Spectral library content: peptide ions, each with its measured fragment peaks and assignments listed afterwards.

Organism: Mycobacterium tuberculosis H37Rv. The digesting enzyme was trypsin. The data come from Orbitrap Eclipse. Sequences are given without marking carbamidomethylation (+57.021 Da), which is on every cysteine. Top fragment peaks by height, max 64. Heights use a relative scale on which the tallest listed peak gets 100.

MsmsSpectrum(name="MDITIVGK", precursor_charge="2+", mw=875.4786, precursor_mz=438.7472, Mz=np.array([110.071, 120.081, 129.102, 130.087, 136.076, 141.067, 143.118, 147.113, 155.082, 158.091, 159.091, 169.133, 174.057, 175.119, 181.655, 183.149, 185.165, 187.144, 197.129, 199.108, 199.180, 201.069, 201.124, 204.134, 210.126, 215.139, 219.081, 221.129, 226.155, 227.103, 247.075, 255.146, 266.149, 272.172, 288.203, 303.204, 308.162, 310.215, 312.154, 326.172, 326.211, 330.166, 340.188, 394.248, 413.223, 416.288, 425.243, 496.301, 514.299, 517.336, 541.315, 543.326, 550.266, 599.352, 600.366, 628.379, 629.375, 630.416, 643.345, 650.329, 663.356, 667.390, 716.403, 745.449]), h=np.array([20, 70, 35, 15, 21, 13, 24, 13, 21, 17, 15, 17, 16, 74, 20, 24, 56, 19, 29, 15, 21, 15, 18, 39, 14, 25, 20, 19, 13, 54, 35, 25, 18, 100, 56, 54, 17, 15, 18, 34, 13, 23, 41, 22, 14, 13, 22, 14, 24, 27, 17, 17, 13, 41, 13, 19, 19, 17, 19, 29, 20, 15, 16, 20]), label=["", "", "y1-H2O", "y1-NH3", "", "", "", "y1", "", "", "", "", "", "", "", "", "", "", "", "", "", "", "", "y2", "", "", "a2", "", "", "", "b2", "", "", "", "", "y3", "", "", "", "", "", "", "", "", "", "y4", "", "", "", "y5", "", "", "", "", "", "", "", "y6", "", "", "", "", "", "y7"])
Reliability: 99%

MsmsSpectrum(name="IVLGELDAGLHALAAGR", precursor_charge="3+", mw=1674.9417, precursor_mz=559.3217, Mz=np.array([120.081, 124.081, 129.102, 131.070, 133.086, 136.076, 146.094, 157.134, 166.086, 171.113, 175.119, 177.112, 185.165, 191.118, 199.125, 199.181, 213.160, 219.114, 221.139, 227.176, 232.142, 249.124, 267.135, 272.161, 288.204, 300.156, 303.178, 348.202, 374.216, 433.256, 468.251, 468.776, 486.255, 487.301, 526.292, 545.310, 582.831, 633.328, 638.347, 647.358, 675.865, 692.377, 695.400, 723.393, 723.898, 732.408, 732.909, 734.380, 746.936, 782.448, 784.429, 805.462, 808.491, 865.506, 881.454, 882.442, 892.495, 899.459, 936.544, 977.531, 1005.578, 1051.572, 1164.664, 1165.651]), h=np.array([40, 13, 4, 6, 100, 4, 6, 5, 11, 6, 9, 34, 62, 32, 4, 15, 29, 7, 5, 6, 5, 5, 8, 4, 6, 14, 5, 9, 10, 4, 4, 14, 8, 8, 10, 4, 14, 8, 4, 11, 39, 16, 29, 4, 4, 40, 45, 4, 7, 5, 5, 7, 5, 19, 5, 4, 48, 16, 14, 4, 5, 22, 5, 4]), label=["", "", "", "", "", "", "", "", "", "int LG", "y1", "", "a2", "", "", "", "b2", "", "", "", "y2", "", "", "", "", "int LGE", "y3", "y7²⁺", "y4", "y9²⁺", "", "y10²⁺", "", "y5", "y11²⁺", "", "y12²⁺", "", "y13-H2O²⁺", "y13²⁺", "y14²⁺", "", "y7", "y15-H2O²⁺", "y15-NH3²⁺", "y15²⁺", "y15²⁺ 13C", "", "", "", "", "", "y8", "y9", "", "", "", "", "y10", "", "", "y11", "y12", ""])
Reliability: 99%

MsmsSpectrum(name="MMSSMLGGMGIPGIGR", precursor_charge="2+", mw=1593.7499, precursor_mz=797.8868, Mz=np.array([120.081, 129.102, 136.076, 141.103, 147.113, 159.091, 171.149, 175.119, 181.656, 183.149, 197.128, 200.140, 201.124, 211.145, 226.118, 228.136, 232.141, 242.150, 245.113, 284.093, 310.213, 314.136, 325.188, 341.147, 390.205, 442.273, 454.233, 456.313, 499.300, 551.162, 568.182, 569.182, 574.372, 613.390, 614.287, 631.431, 634.385, 638.100, 669.411, 676.491, 679.428, 705.415, 715.374, 723.427, 741.437, 763.436, 764.424, 770.387, 780.393, 781.464, 857.458, 877.513, 895.559, 899.479, 914.491, 977.543, 978.549, 1010.579, 1027.572, 1032.546, 1173.648, 1179.625, 1286.741, 1332.674]), h=np.array([19, 7, 22, 7, 11, 7, 7, 16, 14, 11, 15, 6, 9, 14, 8, 6, 6, 7, 22, 6, 21, 7, 10, 9, 6, 6, 11, 15, 29, 11, 17, 80, 16, 6, 7, 22, 8, 9, 12, 29, 7, 10, 19, 28, 100, 16, 10, 6, 7, 35, 11, 10, 30, 9, 41, 7, 12, 10, 25, 17, 12, 21, 9, 8]), label=["", "", "", "", "", "", "", "y1", "", "", "", "", "", "", "", "", "y2", "", "", "", "", "", "", "", "", "", "", "", "y5", "", "", "", "", "", "", "", "", "", "y7", "", "", "", "", "", "", "", "", "", "", "", "y9", "", "", "", "y10", "", "", "", "y11", "", "", "", "", "y14"])
Reliability: 90%

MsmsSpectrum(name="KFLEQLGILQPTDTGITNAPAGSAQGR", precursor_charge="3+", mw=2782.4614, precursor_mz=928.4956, Mz=np.array([120.080, 129.102, 133.064, 175.118, 181.656, 199.107, 216.097, 232.140, 242.149, 284.196, 287.136, 296.124, 314.134, 341.142, 360.196, 372.194, 397.172, 412.255, 415.183, 431.236, 454.192, 457.243, 472.205, 518.276, 557.293, 575.290, 585.294, 646.333, 668.325, 686.347, 725.374, 726.355, 743.381, 759.441, 798.421, 798.899, 799.441, 800.382, 807.399, 814.416, 816.459, 821.451, 853.411, 854.404, 862.427, 862.918, 871.415, 901.548, 982.447, 985.489, 1011.514, 1012.495, 1021.539, 1024.612, 1029.507, 1042.627, 1059.651, 1142.603, 1153.662, 1170.687, 1199.612, 1300.662, 1415.701, 1613.789]), h=np.array([3, 3, 8, 4, 3, 3, 3, 3, 5, 2, 4, 3, 9, 2, 2, 9, 3, 2, 5, 3, 4, 2, 7, 4, 4, 9, 3, 7, 3, 3, 3, 4, 100, 10, 2, 3, 2, 3, 7, 19, 9, 2, 6, 5, 4, 4, 8, 4, 3, 2, 2, 5, 3, 2, 47, 15, 3, 7, 4, 33, 11, 6, 3, 3]), label=["imm(F)", "", "", "y1", "", "int PT", "int TN", "y2", "int QL", "int LGI", "int TNA", "int PTD-H2O", "int PTD", "", "y3", "y8²⁺", "", "int QLGI", "int PTDT", "y4", "", "", "int PTDTG", "", "", "y6", "", "y7", "", "", "y8-H2O", "y8-NH3", "y8", "b6", "", "", "b7-NH3", "", "y17²⁺", "y9", "b7", "b15²⁺", "", "", "y18-H2O²⁺", "y18-NH3²⁺", "", "", "", "", "", "", "", "b9-H2O", "y11", "b9", "", "y12", "b10-NH3", "b10", "y13", "y14", "y15", "y17"])
Reliability: 99%